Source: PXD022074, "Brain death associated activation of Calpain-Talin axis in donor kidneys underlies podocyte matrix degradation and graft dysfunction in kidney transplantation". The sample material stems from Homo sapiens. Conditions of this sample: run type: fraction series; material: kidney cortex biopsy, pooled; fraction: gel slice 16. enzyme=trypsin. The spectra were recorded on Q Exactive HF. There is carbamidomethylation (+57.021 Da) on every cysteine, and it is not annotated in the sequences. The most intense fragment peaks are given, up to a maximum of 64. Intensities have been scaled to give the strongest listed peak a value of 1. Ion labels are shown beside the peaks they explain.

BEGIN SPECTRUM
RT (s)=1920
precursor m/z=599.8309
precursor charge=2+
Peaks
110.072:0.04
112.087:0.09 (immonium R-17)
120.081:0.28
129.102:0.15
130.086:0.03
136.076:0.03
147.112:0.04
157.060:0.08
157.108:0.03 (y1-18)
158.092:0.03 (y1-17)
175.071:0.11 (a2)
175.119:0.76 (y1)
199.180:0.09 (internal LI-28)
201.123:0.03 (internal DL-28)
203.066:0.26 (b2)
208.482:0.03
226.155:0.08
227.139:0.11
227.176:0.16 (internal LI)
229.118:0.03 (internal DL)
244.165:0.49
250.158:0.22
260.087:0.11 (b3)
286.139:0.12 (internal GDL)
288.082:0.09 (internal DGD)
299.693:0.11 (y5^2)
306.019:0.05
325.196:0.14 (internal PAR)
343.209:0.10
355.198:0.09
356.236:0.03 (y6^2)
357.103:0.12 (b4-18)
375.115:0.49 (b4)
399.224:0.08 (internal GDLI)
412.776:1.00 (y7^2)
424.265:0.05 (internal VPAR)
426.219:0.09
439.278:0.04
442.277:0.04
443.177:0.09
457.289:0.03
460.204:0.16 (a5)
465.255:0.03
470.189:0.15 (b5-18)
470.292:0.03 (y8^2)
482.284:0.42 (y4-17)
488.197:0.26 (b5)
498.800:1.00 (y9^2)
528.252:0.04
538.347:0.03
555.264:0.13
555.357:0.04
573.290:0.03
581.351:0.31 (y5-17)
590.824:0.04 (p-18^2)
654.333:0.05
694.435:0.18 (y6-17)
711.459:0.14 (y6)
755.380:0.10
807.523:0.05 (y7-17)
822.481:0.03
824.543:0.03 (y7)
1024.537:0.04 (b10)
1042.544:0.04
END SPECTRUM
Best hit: SDGDLIVPARR
Confidence: 99%
Modifications: none
Matched intensity: 72%
From protein: Methylmalonic aciduria type A protein, mitochondrial (MMAA, Q8IVH4)
Protein's organism: Homo sapiens
Stretches of unproven order: S1-D2, V7-R10